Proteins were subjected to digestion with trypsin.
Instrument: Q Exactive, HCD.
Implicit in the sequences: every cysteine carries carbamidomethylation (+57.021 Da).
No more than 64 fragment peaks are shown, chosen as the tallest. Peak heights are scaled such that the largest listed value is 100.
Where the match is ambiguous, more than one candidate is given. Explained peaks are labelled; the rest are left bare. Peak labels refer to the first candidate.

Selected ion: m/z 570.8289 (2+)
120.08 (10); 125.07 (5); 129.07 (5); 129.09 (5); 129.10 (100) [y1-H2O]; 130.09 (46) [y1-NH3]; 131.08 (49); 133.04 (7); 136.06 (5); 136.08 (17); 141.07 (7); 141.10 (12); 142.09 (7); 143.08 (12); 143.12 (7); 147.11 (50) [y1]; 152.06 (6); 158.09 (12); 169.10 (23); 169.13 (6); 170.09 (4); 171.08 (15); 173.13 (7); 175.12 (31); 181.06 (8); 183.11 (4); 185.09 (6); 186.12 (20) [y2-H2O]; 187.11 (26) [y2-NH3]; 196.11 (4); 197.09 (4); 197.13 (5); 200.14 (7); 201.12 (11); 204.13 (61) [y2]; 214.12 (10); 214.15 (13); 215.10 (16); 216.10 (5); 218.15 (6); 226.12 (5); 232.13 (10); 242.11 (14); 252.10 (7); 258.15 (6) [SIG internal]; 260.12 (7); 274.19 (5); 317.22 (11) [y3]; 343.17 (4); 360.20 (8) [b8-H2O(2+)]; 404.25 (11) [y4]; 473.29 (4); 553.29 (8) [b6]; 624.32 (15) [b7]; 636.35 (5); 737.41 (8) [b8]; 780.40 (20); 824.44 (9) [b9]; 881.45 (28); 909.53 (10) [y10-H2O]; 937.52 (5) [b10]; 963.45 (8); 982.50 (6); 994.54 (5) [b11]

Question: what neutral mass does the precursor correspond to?
1139.643 Da. Working: subtract the proton mass 1.00728 from the m/z, then multiply by 2.

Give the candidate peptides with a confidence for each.
RGGGPQAISIGK (99%)

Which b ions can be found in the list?
b6, b7, b8, b9, b10 and b11.

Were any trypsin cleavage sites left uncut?
Missed cleavage count: 1; located after R1.

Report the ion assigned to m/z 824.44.
m/z 824.44, ion b9, the first 9 residues (RGGGPQAIS), charge 1+.

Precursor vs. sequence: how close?
The calculated m/z comes out at 570.8278, for an error of +1.9 ppm.